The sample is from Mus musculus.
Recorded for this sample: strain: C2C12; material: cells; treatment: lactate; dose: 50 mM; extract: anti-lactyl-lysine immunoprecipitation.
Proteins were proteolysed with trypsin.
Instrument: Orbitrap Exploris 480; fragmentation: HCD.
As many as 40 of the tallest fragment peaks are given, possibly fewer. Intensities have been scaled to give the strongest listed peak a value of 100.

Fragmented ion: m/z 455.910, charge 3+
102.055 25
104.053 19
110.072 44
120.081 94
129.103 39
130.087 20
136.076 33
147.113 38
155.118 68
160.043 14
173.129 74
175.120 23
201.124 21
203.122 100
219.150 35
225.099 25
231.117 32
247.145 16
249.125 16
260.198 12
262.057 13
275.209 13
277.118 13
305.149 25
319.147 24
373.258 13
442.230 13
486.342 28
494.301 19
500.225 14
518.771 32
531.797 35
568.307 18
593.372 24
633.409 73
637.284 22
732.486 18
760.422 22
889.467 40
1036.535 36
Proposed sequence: VMVFEENLEKK
Confidence: 99%
Explained intensity: 43%
Neutral mass: 1364.708 Da
What each peak is:
147.113,y1+
275.209,y2+
760.422,y6+
889.467,y7+
1036.535,y8+
518.771,y8++
568.307,y9++
231.117,b2+
129.103,y1-H2O+
130.087,y1-NH3+
203.122,a2+
102.055,imm E
104.053,imm M
120.081,imm F